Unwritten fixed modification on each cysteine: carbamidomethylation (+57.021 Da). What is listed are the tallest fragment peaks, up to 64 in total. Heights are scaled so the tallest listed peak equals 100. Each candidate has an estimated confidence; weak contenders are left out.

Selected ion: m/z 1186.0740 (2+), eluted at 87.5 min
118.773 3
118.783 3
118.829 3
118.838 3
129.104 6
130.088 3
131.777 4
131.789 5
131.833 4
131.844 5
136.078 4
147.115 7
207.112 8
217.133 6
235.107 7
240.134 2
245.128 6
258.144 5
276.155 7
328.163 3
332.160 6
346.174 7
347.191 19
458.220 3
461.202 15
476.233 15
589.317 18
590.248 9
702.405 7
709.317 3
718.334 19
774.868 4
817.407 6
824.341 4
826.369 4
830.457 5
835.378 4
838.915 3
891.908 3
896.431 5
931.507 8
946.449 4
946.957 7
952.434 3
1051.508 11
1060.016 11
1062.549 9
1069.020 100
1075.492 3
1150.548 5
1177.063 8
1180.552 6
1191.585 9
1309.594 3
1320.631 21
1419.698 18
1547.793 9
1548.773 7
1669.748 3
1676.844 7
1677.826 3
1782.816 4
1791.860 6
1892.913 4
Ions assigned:
147.115 y1
276.155 y2
347.191 y3
476.233 y4
589.317 y5
702.405 y6
830.457 y7
931.507 y8
1062.549 y9
1191.585 y10
1320.631 y11
1419.698 y12
1547.793 y13
1676.844 y14
838.915 y14++
1791.860 y15
896.431 y15++
1892.913 y16
946.957 y16++
1069.020 y18++
1150.548 y19++
235.107 b2
332.160 b3
824.341 b7
952.434 b8
1051.508 b9
1180.552 b10
1309.594 b11
1669.748 b14
835.378 b14++
1782.816 b15
891.908 b15++
130.088 y1-NH3
258.144 y2-H2O
458.220 y4-H2O
1060.016 y18-H2O++
826.369 b14-H2O++
207.112 a2
1177.063 precursor-H2O++
217.133 PF-CO internal
245.128 PF internal
328.163 PFT-H2O internal
346.174 PFT internal
461.202 PFTD internal
718.334 PFTDEK internal
136.078 immonium Y
First choice: AYPFTDEKVEEMTQILEAEK
Probability: 0.99
PTMs: none
Chemical formula: C105H163N23O37S
Intensity explained: 85%
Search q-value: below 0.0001
Measured neutral mass: 2370.133 Da

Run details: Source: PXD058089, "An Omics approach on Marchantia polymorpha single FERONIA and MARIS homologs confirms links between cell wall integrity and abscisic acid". Species of origin: Marchantia polymorpha. Enzyme: trypsin. The mass spectrometer used was Q Exactive Plus, with HCD as the fragmentation method.